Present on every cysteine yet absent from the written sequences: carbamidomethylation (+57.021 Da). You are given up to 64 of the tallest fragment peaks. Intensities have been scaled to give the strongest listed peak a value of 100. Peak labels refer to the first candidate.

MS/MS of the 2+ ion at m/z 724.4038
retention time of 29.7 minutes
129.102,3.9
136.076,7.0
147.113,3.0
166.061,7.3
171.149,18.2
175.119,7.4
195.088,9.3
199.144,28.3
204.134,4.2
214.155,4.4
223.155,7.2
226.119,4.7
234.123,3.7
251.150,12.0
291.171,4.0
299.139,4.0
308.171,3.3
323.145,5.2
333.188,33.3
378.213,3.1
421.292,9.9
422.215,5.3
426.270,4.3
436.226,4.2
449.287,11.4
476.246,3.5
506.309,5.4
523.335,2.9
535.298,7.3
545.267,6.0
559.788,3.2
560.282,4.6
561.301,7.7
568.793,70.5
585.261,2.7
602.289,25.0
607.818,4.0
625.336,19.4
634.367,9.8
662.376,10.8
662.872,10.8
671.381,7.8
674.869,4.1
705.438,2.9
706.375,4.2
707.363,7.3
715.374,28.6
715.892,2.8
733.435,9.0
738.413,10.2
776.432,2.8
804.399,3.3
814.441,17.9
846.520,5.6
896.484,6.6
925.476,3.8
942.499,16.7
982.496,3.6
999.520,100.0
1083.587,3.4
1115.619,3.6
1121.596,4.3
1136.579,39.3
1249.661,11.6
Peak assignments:
999.520 y10
568.793 y11^2
1136.579 y11
333.188 y3
715.374 y7
199.144 b2
602.289 y6
625.336 y12^2
171.149 a2
814.441 y8
942.499 y9
251.150 int. IH
1249.661 y12
449.287 b4
421.292 a4
634.367 b6
195.088 int. HG
733.435 b7
175.119 y1
223.155 int. IH-28
545.267 y5
846.520 b8
506.309 b5
422.215 int. HGQV
323.145 int. HGQ
560.282 y11-17^2
674.869 y13^2
925.476 y9-17
1115.619 b11
982.496 y10-17
308.171 int. IHG
559.788 y11-18^2
705.438 a7
715.892 prec-17^2
585.261 y6-17
Possible identities:
  VVIHGQVLGPDGTR	60%
  VIVHGQVLGPDGTR	15%
Two adjacent residues could be the other way round.
Neutral mass: 1446.793 Da

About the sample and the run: Proteins were cut into peptides with trypsin. Data were collected with HCD fragmentation on Orbitrap Exploris 480.